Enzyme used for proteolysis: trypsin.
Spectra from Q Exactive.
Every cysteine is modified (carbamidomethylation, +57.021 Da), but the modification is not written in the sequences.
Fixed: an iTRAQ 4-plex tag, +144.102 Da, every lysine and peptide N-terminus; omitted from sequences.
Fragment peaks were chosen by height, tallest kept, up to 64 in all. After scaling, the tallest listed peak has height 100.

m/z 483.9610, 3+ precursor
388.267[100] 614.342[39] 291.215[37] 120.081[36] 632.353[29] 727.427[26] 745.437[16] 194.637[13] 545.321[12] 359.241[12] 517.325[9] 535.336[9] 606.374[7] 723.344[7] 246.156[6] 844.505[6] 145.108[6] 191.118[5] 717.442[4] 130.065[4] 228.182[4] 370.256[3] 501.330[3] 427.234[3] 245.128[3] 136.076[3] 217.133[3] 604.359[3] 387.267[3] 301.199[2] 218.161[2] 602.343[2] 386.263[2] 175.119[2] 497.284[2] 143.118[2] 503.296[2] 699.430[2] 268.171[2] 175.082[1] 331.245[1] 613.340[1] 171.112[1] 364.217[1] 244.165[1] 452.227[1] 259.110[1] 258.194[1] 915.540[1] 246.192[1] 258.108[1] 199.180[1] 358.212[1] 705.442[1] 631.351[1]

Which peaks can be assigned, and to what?
y1+ +K = 291.215; y2+ +P = 388.267; y2++ = 194.637; y3+ +F = 535.336; y3++ = 268.171; y4+ +A = 606.374; y5+ +V = 705.442; b1+ +T = 246.156; b2+ +L = 359.241; b3+ +W = 545.321; b4+ +S = 632.353; b5+ +L = 745.437; b6+ +V = 844.505; b7+ +A = 915.540; y2-H2O+ = 370.256; b4-H2O+ = 614.342; b5-H2O+ = 727.427; a1+ = 218.161; a2+ = 331.245; a3+ = 517.325; a4+ = 604.359; a5+ = 717.442; internal-VA-CO = 143.118; internal-VA = 171.112; internal-FP-CO = 217.133; internal-FP = 245.128; imm. F = 120.081; tag ion = 145.108

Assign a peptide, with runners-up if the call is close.
TLWSLVAFPK (confidence 99%)